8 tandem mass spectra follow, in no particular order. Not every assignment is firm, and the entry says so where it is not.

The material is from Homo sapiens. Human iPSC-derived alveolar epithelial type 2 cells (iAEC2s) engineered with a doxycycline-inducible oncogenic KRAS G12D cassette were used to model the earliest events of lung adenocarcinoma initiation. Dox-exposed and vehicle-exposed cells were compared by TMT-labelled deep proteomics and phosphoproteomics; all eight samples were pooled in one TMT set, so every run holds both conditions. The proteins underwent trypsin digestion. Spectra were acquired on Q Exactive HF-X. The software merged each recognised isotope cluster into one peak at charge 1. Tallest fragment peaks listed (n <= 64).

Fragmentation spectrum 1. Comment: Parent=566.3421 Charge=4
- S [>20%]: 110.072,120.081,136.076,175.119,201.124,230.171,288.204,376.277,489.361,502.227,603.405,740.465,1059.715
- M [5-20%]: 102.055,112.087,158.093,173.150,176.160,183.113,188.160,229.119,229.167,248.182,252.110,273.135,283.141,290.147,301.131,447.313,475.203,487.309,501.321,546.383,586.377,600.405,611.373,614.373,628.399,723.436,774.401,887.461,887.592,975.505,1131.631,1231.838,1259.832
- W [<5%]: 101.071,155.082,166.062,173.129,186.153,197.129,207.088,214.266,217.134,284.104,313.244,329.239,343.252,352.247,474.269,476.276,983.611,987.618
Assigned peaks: y1 (376.277) | y2 (447.313) | y3 (546.383) | b3 (628.399) | b6 (983.611) | b3-NH3 (611.373) | a3 (600.405) | immonium E (102.055) | immonium R-NH3 (112.087) | intact tag (230.171)
Candidate sequences:
- (tmt)-RIEILESEC(cam)K(tmt)VAK(tmt): fairly confident

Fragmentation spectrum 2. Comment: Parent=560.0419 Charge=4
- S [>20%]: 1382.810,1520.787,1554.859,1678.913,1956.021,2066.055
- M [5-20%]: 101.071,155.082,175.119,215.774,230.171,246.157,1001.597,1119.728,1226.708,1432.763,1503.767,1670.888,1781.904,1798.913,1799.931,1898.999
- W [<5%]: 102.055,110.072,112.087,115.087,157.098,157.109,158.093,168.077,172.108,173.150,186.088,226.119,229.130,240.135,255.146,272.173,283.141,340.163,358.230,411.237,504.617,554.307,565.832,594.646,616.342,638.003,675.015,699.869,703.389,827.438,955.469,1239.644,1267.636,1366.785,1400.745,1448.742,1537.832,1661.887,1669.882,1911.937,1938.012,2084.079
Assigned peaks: none made
Candidate sequences: no confident match

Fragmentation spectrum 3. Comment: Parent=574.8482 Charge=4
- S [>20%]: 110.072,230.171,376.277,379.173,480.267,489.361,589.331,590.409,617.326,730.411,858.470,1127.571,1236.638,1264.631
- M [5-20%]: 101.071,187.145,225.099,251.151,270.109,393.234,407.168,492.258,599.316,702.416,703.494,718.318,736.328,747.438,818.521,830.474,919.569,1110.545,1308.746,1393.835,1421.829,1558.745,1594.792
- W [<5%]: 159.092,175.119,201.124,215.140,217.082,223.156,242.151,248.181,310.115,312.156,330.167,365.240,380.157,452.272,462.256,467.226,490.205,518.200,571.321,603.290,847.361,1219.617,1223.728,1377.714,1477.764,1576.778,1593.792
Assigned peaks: y1 (376.277) | y2 (489.361) | y3 (590.409) | b8 (1308.746) | b9 (1421.829) | b9-H2O^2+ (702.416) | a9 (1393.835) | immonium Q (101.071) | immonium H (110.072) | immonium W (159.092) | intact tag (230.171)
Candidate sequences:
- (tmt)-EVNHK(tmt)GQGLWVTLK(tmt): tentative

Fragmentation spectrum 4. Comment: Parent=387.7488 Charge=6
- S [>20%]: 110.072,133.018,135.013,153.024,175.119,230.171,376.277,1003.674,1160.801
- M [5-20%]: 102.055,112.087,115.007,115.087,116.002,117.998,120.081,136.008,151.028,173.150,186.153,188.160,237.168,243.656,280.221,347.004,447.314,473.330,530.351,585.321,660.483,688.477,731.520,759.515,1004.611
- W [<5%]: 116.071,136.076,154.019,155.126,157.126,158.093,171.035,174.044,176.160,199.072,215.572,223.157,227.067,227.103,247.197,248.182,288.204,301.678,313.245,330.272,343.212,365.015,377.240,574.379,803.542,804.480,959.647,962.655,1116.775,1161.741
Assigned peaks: none made
Candidate sequences: no peptide assigned

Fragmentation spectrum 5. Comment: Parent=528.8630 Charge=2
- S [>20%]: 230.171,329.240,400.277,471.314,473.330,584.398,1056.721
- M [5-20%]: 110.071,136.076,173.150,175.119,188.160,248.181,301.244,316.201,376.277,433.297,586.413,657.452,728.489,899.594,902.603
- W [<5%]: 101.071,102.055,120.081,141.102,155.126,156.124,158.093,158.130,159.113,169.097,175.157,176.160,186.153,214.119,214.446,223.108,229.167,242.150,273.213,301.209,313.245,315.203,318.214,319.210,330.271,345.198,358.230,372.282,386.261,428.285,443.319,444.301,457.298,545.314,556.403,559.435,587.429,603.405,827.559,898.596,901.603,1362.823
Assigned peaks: none made
Candidate sequences: no confident match

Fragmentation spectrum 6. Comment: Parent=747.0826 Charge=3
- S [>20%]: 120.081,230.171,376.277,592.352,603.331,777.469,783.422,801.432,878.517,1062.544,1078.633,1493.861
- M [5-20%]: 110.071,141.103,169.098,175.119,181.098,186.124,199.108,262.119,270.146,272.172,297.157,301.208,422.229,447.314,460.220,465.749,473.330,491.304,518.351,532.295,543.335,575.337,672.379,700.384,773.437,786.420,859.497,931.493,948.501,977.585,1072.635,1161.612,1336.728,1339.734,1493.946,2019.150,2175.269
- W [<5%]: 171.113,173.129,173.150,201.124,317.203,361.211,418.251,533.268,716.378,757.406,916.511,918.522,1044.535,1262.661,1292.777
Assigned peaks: none made
Candidate sequences: none found

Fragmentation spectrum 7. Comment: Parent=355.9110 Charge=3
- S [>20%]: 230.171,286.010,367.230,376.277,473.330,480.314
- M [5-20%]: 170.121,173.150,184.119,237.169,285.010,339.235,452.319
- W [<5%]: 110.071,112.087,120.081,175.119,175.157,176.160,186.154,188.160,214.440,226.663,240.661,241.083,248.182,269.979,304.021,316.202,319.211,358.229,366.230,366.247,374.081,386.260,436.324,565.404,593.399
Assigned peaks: none made
Candidate sequences: unknown

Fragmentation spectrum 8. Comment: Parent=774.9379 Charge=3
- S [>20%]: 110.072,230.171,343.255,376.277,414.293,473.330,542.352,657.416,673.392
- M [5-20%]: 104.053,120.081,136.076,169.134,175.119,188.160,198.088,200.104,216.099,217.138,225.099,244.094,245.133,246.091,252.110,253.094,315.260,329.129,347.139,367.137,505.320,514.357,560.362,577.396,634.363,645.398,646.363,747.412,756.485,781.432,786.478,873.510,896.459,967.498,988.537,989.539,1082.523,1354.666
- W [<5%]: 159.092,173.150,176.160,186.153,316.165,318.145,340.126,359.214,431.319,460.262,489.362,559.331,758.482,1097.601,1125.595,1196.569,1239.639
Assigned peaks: none made
Candidate sequences: unidentified